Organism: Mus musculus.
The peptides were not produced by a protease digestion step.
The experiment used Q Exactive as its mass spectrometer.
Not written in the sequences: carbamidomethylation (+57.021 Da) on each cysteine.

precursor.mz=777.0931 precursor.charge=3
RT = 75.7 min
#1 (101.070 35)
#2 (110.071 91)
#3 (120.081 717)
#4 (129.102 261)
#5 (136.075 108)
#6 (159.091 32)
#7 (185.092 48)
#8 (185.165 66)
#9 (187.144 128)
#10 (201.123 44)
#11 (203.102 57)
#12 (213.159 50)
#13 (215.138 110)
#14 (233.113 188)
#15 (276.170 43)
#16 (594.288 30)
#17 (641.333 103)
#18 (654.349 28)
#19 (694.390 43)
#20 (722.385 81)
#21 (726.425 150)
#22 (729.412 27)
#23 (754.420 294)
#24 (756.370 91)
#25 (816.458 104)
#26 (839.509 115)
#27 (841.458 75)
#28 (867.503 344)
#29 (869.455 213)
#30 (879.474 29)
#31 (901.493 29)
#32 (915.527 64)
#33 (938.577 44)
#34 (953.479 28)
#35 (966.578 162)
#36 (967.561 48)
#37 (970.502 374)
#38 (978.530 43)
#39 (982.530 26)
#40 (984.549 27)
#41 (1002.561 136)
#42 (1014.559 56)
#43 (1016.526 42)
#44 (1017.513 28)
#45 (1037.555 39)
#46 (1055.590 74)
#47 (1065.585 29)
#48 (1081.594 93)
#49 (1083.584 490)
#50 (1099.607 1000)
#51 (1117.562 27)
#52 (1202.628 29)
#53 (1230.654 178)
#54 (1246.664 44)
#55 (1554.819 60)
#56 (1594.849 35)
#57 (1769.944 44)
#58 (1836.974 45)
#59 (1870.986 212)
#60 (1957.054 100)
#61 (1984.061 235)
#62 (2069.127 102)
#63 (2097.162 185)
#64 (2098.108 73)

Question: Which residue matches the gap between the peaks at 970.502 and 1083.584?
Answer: For a gap of 113.082, the match is leucine or isoleucine (L/I), with residue mass 113.084.

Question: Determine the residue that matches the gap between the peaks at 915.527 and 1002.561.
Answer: The two peaks differ by 87.034; this matches serine (S), residue mass 87.032.

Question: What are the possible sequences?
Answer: TLFKGFFELFPSVSRNLLVD, probability 0.99

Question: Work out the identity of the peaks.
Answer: 120.081 imm F | 185.092 int(PS) | 185.165 int(LV-CO) | 187.144 a_2 | 213.159 int(LV) | 215.138 b_2 | 233.113 y_2 | 276.170 int(FK) | 641.333 int(PSVSRN) | 694.390 b_6 | 816.458 y_7 | 841.458 b_7 | 915.527 y_8 | 953.479 b_8-NH3 | 970.502 b_8 | 1002.561 y_9 | 1055.590 a_9 | 1081.594 y_10-H2O | 1083.584 b_9 | 1099.607 y_10 | 1230.654 b_10 | 1246.664 y_11 | 1870.986 b_16 | 1984.061 b_17 | 2097.162 b_18 | 2098.108 y_18-NH3

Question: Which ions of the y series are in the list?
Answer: y2, y7, y8, y9, y10 and y11.